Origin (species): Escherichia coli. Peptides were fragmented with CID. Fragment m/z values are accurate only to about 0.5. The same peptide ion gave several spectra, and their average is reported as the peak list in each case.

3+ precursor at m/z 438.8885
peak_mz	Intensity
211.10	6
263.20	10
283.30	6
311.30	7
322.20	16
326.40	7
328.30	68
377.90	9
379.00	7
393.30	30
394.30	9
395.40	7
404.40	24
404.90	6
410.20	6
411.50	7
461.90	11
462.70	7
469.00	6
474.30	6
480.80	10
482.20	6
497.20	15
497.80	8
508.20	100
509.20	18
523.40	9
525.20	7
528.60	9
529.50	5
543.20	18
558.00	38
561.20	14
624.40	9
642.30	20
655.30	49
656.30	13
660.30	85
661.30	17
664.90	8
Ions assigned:
m/z 322.20: y2 +FR
m/z 393.30: y3 +A
m/z 508.20: y4 +D
m/z 655.30: y5 +F
m/z 328.30: y5^2+
m/z 377.90: y6^2+ +V
m/z 474.30: b4
m/z 561.20: b5 +S
m/z 660.30: b6 +V
m/z 404.40: b7^2+ +F
m/z 461.90: b8^2+ +D
m/z 497.20: b9^2+ +A
m/z 543.20: b5-H2O
m/z 642.30: b6-H2O
m/z 394.30: y3 iso1
m/z 509.20: y4 iso1
m/z 656.30: y5 iso1
m/z 661.30: b6 iso1
Best candidate: LC[Carbamidomethyl]SLSVFDAFR
Confidence: confident
Competing matches: none found
Mods: carbamidomethylation on C2; Formula: C59H91N15O17S; Intensity explained: 73%; Cleavages seen: 6 of 10